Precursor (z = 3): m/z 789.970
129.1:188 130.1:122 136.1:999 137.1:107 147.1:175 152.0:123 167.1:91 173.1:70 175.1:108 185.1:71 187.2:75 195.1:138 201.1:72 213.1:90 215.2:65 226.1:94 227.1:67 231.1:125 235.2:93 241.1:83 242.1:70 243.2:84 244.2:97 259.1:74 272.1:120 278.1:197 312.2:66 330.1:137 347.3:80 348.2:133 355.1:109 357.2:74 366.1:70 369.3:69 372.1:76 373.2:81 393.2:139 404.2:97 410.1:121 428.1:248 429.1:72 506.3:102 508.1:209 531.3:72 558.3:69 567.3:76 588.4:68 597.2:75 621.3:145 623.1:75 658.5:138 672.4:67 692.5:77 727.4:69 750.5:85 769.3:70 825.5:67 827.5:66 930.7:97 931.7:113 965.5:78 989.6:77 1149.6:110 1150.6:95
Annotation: none
Possible sequences: none found
Observed mass: 2366.888 Da

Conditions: Organism of origin: Mus musculus. Spectra were acquired on Orbitrap Fusion Lumos. Low-resolution MS/MS; allow 0.5 m/z on fragment masses.